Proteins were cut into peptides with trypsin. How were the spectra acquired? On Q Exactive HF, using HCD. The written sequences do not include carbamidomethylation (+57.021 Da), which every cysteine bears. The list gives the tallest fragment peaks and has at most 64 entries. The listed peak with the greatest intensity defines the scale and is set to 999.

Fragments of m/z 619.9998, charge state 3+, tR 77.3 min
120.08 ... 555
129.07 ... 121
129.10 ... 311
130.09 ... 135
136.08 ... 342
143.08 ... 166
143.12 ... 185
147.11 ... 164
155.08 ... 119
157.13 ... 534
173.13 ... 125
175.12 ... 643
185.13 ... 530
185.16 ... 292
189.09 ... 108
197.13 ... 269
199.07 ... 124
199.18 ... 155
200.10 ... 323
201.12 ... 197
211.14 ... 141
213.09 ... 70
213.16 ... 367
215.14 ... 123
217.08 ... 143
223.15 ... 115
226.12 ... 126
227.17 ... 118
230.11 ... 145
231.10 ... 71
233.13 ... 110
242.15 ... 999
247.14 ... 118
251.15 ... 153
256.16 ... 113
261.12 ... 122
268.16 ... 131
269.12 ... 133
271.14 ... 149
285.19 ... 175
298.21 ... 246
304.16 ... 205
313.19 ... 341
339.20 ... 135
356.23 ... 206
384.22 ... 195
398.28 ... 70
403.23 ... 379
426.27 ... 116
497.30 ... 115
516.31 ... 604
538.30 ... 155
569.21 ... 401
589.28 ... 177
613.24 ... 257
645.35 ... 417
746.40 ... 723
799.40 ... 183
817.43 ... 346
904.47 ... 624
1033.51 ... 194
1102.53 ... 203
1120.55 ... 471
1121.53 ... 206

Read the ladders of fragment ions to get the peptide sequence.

With a charge of 3+, the precursor at m/z 619.9998 amounts to 1856.978 Da as a neutral molecule.

From a start of water plus a proton (19.018), the y ions read from the C-terminal end:
y1 175.12: +156.10 = R
y2 304.16: +129.04 = E
y3 403.23: +99.07 = V
y4 516.31: +113.08 = L/I
y5 645.35: +129.04 = E
y6 746.40: +101.05 = T
y7 817.43: +71.03 = A
y8 904.47: +87.04 = S
y9 1033.51: +129.04 = E
y10 1120.55: +87.04 = S
Remaining mass between the last y ion and MH+: 737.43 = a gap, not read here

b series, N-terminal end first, starting from the mass of a proton (1.007):
b ion 129.07: +128.06 = a gap that fits Q, or A + G (order open)
b ion 242.15: +113.08 = L/I
b ion 426.27: +184.12 = a gap that fits A + L/I (order open)
b ion 497.30: +71.03 = A

Given the precursor mass, the b ion at 497.30 and the y ion at 1120.55 break bonds that are 241.14 apart: a gap that fits L/I + Q (order open)

Together the steps give [gap 128.06]L[gap 184.12]A[gap 241.14]SESATELVER, with each open stretch written as its mass. L stands for leucine or isoleucine, which have the same mass.

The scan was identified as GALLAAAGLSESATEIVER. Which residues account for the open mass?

Gap 128.06 -> GA (128.059)
Gap 184.12 -> LA (184.121)
Gap 241.14 -> AGL (241.143)
Calculated mass 1856.984 Da; observed 1856.978 Da.

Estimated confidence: 0.99
Annotated peaks:
129.07 → b2
175.12 → y1
200.10 → int(AAG)
242.15 → b3
256.16 → int(LAA)
271.14 → int(AAAG)
298.21 → int(ALL)
304.16 → y2
313.19 → int(AAGL)
398.28 → a5
403.23 → y3
426.27 → b5
497.30 → b6
516.31 → y4
645.35 → y5
746.40 → y6
817.43 → y7
904.47 → y8
1033.51 → y9
1102.53 → y10-18
1120.55 → y10